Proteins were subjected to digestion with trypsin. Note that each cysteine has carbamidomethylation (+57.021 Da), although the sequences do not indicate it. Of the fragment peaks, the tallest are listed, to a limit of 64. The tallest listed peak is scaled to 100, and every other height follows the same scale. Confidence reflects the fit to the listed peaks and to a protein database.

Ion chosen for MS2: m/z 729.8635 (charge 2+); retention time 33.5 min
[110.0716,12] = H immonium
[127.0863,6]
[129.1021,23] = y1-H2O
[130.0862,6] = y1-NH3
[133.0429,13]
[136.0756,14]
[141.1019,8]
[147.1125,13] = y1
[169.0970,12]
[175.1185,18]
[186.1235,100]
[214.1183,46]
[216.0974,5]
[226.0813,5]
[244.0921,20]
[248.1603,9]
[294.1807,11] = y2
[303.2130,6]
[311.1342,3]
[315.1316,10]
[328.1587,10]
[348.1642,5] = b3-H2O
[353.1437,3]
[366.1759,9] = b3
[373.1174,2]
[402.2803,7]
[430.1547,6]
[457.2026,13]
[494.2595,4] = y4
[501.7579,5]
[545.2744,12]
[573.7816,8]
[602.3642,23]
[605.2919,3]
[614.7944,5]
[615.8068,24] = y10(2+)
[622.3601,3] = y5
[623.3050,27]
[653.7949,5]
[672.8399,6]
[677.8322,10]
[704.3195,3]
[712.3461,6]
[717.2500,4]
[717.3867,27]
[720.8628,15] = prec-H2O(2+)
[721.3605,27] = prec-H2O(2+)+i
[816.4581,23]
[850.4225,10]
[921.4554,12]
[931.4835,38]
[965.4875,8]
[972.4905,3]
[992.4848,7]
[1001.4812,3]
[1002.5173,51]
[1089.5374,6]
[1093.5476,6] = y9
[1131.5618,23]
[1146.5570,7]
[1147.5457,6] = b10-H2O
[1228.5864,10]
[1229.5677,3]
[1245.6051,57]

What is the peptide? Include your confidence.
EVHQDDIKAEFK
Confidence in the match: firm
Probable second peptide in the scan: NPCDETYCGPAAESEKETK [z=3] - y2 248.1603, b6 717.2500, y8 921.4554, y9 992.4848, y10 1089.5374, y11 1146.5570